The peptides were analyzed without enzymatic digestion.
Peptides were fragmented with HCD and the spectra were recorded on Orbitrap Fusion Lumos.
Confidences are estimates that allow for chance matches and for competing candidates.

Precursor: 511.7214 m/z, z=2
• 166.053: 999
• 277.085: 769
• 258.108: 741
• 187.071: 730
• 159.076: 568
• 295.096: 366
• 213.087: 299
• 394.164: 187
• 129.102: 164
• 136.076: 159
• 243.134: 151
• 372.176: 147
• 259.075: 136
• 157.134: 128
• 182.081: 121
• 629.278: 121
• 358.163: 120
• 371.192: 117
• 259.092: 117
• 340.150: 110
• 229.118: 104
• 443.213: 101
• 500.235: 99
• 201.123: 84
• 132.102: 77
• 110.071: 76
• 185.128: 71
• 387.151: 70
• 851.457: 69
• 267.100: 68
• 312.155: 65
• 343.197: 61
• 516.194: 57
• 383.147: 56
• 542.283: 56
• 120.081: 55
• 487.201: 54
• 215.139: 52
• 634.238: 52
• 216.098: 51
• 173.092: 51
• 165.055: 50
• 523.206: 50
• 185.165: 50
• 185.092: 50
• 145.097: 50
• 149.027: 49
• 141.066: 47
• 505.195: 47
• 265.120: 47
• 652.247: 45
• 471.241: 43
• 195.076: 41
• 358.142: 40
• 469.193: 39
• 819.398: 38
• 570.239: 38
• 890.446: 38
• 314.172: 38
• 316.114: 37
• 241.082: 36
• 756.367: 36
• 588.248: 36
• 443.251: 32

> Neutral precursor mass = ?
M = (m/z − 1.00728) × 2 = 1021.428 Da.

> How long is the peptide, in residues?
9 amino acid residues.

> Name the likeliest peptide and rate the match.
DAAIEEVEM(ox) (0.99)

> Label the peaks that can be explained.
mz,ion
157.134,int AI-CO
159.076,a2
166.053,y1
185.128,int AI
187.071,b2
201.123,int EV-CO
215.139,int IE-CO
229.118,int EV
241.082,int EE-H2O
243.134,int IE
258.108,b3
259.092,int EE
277.085,y2-H2O
295.096,y2
314.172,int AIE
340.150,int EEV-H2O
343.197,a4
358.163,int EEV
371.192,b4
372.176,int IEE
394.164,y3
443.213,int AIEE
471.241,int IEEV
487.201,int EEVE
500.235,b5
505.195,y4-H2O
523.206,y4
588.248,y5-CH4SO
629.278,b6
634.238,y5-H2O
652.247,y5

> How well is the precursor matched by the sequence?
Computed m/z 511.7210, giving +0.8 ppm error.